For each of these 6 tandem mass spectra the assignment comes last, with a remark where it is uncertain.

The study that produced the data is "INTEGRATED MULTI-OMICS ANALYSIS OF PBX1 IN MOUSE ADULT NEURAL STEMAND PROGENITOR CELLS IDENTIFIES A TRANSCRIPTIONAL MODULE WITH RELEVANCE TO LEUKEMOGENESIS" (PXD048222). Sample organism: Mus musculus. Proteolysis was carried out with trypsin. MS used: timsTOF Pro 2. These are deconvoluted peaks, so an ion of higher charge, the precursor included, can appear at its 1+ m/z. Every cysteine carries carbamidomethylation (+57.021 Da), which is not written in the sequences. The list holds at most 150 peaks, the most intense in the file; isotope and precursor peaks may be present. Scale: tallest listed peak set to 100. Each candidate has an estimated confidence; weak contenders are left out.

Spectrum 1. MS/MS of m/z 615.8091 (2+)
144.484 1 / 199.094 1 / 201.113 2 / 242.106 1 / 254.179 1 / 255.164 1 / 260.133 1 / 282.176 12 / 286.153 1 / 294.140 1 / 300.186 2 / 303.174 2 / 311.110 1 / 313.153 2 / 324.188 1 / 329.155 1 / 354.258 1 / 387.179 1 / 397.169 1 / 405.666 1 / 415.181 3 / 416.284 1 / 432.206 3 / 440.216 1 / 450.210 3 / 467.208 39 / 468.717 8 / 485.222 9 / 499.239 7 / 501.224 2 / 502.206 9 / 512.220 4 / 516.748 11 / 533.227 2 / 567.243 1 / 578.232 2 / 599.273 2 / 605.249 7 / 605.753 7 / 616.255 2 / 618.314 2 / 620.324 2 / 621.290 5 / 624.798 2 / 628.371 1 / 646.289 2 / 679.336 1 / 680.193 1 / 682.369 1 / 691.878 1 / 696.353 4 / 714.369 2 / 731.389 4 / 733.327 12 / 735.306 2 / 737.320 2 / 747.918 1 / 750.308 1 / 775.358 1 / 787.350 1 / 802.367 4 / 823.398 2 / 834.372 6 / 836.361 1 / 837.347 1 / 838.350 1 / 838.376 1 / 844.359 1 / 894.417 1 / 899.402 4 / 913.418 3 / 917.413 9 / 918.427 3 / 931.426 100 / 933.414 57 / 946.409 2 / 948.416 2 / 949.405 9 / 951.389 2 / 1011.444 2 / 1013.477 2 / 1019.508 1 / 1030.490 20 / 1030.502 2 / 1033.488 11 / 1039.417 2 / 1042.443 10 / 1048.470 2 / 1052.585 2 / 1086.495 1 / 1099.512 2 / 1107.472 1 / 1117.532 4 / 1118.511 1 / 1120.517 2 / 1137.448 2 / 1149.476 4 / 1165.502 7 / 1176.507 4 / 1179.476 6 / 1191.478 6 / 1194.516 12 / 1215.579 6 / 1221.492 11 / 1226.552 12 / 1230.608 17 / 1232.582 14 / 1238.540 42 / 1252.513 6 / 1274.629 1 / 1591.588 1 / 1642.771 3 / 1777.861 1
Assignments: no assignments
Matches: not identified
Neutral mass: 1229.604 Da

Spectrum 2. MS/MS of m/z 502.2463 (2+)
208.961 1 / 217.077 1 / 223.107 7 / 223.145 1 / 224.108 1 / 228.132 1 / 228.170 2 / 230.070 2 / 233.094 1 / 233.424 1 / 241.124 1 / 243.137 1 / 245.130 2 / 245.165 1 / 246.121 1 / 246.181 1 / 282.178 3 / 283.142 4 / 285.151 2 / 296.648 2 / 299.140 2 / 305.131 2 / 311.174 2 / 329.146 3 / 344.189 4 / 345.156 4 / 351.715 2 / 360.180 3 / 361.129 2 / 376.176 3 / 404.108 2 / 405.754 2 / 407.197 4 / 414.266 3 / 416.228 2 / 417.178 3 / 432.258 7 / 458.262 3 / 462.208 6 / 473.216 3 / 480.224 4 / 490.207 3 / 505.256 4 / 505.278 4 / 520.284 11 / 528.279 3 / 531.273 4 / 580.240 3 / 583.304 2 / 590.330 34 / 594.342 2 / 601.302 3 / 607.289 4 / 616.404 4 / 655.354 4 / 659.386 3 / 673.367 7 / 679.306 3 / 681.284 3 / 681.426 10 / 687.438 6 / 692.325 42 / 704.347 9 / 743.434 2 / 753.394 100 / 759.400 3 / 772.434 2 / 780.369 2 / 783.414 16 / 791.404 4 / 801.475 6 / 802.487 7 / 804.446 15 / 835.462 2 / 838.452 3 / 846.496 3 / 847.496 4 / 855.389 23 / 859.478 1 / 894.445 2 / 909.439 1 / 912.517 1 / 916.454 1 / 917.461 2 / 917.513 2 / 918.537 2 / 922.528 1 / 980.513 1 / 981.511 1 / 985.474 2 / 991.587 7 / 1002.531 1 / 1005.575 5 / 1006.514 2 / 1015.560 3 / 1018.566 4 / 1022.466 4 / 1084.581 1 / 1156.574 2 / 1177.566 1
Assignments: no assignments
Matches: not identified
Neutral mass: 1002.478 Da

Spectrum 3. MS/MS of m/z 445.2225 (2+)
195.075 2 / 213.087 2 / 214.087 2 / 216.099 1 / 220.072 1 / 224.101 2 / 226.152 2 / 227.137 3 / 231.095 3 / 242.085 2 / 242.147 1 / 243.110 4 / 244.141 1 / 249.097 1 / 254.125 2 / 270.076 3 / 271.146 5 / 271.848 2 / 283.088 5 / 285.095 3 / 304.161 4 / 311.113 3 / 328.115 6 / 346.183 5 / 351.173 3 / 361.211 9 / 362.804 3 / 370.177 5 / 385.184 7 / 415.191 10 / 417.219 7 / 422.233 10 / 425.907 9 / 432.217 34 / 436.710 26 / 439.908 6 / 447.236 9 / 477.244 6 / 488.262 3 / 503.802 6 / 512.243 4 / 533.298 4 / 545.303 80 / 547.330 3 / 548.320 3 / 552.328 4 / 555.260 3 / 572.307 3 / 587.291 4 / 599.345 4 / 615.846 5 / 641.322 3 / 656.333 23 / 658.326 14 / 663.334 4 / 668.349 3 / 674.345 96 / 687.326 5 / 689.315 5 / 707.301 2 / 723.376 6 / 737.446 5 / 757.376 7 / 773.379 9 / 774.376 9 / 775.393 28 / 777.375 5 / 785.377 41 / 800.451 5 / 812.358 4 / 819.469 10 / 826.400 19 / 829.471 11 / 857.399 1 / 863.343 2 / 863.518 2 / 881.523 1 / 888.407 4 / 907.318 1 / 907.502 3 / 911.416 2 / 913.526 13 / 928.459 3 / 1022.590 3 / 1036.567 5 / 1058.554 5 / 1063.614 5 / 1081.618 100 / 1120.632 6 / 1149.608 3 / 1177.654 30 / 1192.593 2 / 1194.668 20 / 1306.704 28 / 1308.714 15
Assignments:
304.161: y2
432.217: y3
545.303: y4
674.345: y5
775.393: y6
216.099: b2
415.191: y3-NH3
656.333: y5-H2O
757.376: y6-H2O
328.115: b3-NH3
436.710: p-NH3++
Matches:
1. NTELQER [0.90]
Calculated mass: 888.4301 Da
Explained intensity: 35%
Protein's organism: Mus musculus
Neutral mass: 888.430 Da

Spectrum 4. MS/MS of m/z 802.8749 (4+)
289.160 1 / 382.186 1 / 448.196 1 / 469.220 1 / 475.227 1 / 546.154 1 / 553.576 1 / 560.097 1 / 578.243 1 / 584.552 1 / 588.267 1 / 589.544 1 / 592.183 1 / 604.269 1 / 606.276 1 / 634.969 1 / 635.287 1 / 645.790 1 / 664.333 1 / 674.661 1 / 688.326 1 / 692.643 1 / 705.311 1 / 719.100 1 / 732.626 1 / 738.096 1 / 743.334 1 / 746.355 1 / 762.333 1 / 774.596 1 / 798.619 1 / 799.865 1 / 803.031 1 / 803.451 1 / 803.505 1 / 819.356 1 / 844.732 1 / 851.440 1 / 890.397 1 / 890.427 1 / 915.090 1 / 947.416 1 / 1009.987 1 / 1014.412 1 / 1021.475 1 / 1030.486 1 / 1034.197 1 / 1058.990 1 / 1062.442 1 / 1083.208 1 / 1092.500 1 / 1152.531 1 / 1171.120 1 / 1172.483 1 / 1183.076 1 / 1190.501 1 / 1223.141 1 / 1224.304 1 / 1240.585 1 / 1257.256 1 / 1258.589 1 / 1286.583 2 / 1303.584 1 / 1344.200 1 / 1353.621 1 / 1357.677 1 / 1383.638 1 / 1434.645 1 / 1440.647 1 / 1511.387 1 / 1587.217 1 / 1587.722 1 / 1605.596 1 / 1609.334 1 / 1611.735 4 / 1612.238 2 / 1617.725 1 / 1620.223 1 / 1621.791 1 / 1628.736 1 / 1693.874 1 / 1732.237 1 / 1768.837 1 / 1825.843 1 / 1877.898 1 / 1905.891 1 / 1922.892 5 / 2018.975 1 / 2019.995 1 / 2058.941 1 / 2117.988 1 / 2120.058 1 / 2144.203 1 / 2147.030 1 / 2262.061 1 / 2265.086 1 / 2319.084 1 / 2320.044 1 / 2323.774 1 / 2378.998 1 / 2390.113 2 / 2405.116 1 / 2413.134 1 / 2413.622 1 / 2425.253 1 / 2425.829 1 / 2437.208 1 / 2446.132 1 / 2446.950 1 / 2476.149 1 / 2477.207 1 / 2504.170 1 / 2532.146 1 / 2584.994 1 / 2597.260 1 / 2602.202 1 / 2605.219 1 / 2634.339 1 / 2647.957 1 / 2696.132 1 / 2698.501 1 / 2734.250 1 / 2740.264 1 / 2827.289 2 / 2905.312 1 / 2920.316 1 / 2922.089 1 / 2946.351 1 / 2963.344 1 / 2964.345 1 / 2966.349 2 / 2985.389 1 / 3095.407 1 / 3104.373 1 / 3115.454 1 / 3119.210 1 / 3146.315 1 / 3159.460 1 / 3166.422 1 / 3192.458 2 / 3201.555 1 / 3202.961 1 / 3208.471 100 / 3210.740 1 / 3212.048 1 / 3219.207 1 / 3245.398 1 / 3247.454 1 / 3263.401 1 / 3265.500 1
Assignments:
289.160: y3
475.227: y5
604.269: y6
705.311: y7
762.333: y8
819.356: y9
890.397: y10
947.416: y11
1062.442: y12
1190.501: y13
1303.584: y14
1825.843: y19
1922.892: y20
1030.486: y21++
1058.990: y22++
2532.146: y27
844.732: y27+++
2740.264: y29
2827.289: y30
3095.407: y32
774.596: y32++++
382.186: b3
469.220: b4
606.276: b5
890.427: b9
1021.475: b10
1092.500: b11
1286.583: b13
1383.638: b14
1440.647: b15
1768.837: b18
1905.891: b19
2018.975: b20
1009.987: b20++
2147.030: b21
2262.061: b22
2319.084: b23
2390.113: b24
2504.170: b26
2605.219: b27
2734.250: b28
2920.316: b30
1172.483: y13-H2O
2946.351: y31-H2O
588.267: b5-H2O
1258.589: a13
1877.898: a19
798.619: p-NH3++++
3208.471: p
2019.995: b20 13C
Matches:
1. LMHSHAGVGMAGHPGLSQHLQDGAGGTEGEGGR [0.60]
Neutral mass: 3207.470 Da

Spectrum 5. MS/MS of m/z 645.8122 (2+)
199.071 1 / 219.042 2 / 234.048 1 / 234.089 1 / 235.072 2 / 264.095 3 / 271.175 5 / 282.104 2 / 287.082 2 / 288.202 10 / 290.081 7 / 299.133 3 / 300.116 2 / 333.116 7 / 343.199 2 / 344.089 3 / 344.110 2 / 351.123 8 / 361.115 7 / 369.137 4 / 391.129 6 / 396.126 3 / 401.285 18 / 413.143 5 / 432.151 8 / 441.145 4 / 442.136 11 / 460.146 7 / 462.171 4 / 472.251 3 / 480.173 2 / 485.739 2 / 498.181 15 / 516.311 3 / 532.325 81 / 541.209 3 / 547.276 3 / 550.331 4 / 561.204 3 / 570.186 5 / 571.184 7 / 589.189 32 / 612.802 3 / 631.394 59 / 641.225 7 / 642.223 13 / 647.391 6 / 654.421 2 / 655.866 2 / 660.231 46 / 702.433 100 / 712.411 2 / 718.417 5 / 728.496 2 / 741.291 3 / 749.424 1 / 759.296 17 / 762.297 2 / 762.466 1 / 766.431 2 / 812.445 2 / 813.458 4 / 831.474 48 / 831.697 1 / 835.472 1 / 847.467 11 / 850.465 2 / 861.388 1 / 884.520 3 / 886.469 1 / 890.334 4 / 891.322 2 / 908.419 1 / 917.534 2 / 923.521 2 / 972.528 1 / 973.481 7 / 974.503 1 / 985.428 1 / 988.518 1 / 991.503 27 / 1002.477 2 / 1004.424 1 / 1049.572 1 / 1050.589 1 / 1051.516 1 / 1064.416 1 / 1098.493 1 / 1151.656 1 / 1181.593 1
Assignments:
288.202: y2
401.285: y3
532.325: y4
631.394: y5
702.433: y6
831.474: y7
991.503: y8
199.071: b2
300.116: b3
460.146: b4
589.189: b5
660.231: b6
759.296: b7
890.334: b8
271.175: y2-NH3
813.458: y7-H2O
282.104: b3-H2O
442.136: b4-H2O
571.184: b5-H2O
642.223: b6-H2O
741.291: b7-H2O
1098.493: b10-H2O
432.151: a4
290.081: int(CE)
361.115: int(CEA)
391.129: int(TCE)
Matches:
1. (pyro)-QSTCEAVMILR [0.99]
Calculated mass: 1289.6108 Da
Explained intensity: 74%
Neutral mass: 1289.610 Da

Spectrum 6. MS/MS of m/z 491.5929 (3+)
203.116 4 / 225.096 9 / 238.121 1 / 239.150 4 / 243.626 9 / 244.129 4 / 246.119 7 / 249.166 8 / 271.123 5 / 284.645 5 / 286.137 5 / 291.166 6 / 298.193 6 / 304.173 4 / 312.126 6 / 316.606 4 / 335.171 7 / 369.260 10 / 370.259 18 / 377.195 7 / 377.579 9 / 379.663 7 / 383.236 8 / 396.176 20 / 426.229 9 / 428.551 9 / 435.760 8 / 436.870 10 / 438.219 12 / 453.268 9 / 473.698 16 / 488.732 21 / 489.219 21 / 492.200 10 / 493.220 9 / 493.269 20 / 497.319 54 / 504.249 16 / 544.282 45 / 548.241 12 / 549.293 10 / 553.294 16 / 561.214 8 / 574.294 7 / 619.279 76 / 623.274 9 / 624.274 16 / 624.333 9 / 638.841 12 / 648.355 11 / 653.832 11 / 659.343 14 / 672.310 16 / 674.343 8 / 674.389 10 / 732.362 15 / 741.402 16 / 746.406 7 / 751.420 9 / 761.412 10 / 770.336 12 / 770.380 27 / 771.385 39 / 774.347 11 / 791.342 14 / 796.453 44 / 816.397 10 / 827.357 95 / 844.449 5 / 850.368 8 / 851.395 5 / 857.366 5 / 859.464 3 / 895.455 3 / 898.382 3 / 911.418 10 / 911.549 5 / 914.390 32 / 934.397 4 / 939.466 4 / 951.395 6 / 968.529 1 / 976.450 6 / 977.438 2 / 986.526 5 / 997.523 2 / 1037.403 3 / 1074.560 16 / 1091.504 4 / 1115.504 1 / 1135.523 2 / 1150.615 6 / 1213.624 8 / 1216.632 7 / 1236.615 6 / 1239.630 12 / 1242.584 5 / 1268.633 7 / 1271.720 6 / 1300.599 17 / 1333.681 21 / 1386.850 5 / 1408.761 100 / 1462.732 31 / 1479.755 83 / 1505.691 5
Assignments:
504.249: y4
619.279: y5
732.362: y6
976.450: y8
488.732: y8++
369.260: b3
497.319: b4
249.166: b4++
741.402: b6
549.293: b9++
243.626: y4-H2O++
244.129: y4-H2O++ 13C
Matches:
1. RIVQPM(ox)IDQSNR [0.99]
Calculated mass: 1471.7565 Da
Explained intensity: 17%
Neutral mass: 1471.757 Da